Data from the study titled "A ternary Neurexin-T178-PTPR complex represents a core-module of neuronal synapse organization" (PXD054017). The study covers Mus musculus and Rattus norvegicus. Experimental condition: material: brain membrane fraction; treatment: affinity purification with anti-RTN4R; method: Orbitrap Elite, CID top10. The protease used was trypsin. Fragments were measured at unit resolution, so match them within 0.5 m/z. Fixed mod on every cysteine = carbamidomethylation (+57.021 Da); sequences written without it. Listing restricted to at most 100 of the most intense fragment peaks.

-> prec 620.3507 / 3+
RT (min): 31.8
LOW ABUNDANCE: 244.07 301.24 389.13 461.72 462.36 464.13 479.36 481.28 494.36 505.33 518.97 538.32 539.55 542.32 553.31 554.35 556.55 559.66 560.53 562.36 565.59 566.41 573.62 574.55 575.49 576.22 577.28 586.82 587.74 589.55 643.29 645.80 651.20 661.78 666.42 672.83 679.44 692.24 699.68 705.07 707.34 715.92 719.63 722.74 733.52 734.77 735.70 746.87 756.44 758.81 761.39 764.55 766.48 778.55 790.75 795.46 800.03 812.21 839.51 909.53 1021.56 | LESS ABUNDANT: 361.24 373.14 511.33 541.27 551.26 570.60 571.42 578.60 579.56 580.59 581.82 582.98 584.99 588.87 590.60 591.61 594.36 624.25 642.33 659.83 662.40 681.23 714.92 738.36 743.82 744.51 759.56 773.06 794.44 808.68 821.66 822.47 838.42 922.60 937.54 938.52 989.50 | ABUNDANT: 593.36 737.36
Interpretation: unassigned
Neutral mass: 1858.030 Da